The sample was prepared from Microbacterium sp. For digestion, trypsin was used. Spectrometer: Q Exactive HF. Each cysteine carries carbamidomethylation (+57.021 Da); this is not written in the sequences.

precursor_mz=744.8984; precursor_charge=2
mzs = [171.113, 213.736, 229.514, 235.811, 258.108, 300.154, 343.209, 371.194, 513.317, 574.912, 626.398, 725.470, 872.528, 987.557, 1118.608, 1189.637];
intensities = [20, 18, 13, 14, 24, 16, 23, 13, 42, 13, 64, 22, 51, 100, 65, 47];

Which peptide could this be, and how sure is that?
* IGEAMDFVLAVAPR (99%)

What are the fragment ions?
{"y3": 343.21, "y5": 513.32, "y6": 626.40, "y7": 725.47, "y8": 872.53, "y9": 987.56, "y10": 1118.61, "y11": 1189.64, "b2": 171.11, "b3": 300.15, "b4": 371.19, "internal GEA": 258.11}

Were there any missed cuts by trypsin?
The peptide contains none.

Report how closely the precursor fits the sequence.
theoretical_mz=744.8976; error=+1.1 ppm.

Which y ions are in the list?
y3, y5, y6, y7, y8, y9, y10 and y11.

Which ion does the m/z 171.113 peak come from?
The peak at m/z 171.113 is assigned to b2, which represents the first 2 residues (IG), charge 1+.